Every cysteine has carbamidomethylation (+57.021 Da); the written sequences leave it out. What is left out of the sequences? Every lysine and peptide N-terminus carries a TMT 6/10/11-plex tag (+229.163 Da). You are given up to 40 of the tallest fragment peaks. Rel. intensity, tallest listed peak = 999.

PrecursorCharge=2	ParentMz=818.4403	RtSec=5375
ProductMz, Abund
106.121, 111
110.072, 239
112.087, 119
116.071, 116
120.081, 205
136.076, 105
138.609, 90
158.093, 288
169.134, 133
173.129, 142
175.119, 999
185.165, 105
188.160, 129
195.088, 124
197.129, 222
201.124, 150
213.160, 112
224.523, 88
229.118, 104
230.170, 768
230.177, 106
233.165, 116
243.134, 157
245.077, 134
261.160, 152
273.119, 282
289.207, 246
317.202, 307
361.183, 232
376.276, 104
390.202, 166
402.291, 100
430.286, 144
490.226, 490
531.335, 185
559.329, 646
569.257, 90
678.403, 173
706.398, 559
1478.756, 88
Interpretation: SLEFLVLDEADR (near certain)
Formula: C70[13C]4H119N16[15N]O24; Monoisotopic mass: 1634.8718 Da; Mass error: -3.5 ppm; Protein: Probable ATP-dependent RNA helicase DDX55 homolog (CG9630, Q9VHU1); Protein positions: 166-177
Labelled peaks: y(1) (175.119), y(3) (361.183), y(4) (490.226), b(1) (317.202), b(2) (430.286), b(3) (559.329), b(4) (706.398), y(1)-17 (158.093), y(2)-17 (273.119), a(1) (289.207), a(2) (402.291), a(3) (531.335), a(4) (678.403), LV-28 internal (185.165), LD-28 internal (201.124), LV internal (213.160), LD internal (229.118), FL-28 internal (233.165), LE internal (243.134), DE internal (245.077), FL internal (261.160), LEF internal (390.202), Imm-R-17 (112.087), Imm-F (120.081), whole tag (230.170)

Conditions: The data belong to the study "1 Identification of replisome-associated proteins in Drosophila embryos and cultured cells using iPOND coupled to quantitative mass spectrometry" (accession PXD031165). Species of origin: Drosophila melanogaster. Sample details: material: whole embryos; time: 3-5 h after egg laying (post-MZT); extract: iPOND streptavidin pull-down of EdU-labelled nascent chromatin; multiplexed conditions: EdU pulse and thymidine chase replicates. The proteins underwent trypsin digestion. The method of fragmentation was HCD.